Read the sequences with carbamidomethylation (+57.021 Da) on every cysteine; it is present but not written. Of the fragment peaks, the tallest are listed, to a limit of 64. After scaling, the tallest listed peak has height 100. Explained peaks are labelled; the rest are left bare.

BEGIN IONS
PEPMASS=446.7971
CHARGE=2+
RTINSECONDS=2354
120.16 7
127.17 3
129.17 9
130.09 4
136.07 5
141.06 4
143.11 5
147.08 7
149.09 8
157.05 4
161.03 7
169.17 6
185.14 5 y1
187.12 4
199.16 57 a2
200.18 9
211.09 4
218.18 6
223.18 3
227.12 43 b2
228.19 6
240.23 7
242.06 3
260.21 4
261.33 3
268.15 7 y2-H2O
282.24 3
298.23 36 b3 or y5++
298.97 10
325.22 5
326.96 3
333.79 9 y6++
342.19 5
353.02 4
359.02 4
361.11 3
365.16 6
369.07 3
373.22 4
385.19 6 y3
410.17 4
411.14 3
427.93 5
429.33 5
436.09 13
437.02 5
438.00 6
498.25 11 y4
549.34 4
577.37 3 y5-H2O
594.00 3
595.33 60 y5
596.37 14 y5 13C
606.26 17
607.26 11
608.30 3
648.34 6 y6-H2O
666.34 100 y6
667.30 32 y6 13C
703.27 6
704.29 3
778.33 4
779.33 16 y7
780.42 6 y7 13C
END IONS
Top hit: IIAPLVTR[Label:13C(6)15N(4)]
How sure: firm, 99%
Alternative assignments: none in contention
Mass error: +1.7 ppm | Bonds covered: 6 of 7 | Neutral mass: 891.580 Da | Order not fixed by the main ion series: V6-T7

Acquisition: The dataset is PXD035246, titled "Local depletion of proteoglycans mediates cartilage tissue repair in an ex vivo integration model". The sample comes from Sus scrofa domesticus. Conditions of this sample: material: articular cartilage explant; medium: SILAC DMEM with 10% dialyzed FBS, heavy arginine and lysine. Digest: trypsin. Data were collected with HCD fragmentation on Orbitrap Fusion Lumos. MS2 resolution: low (0.5 m/z tolerance).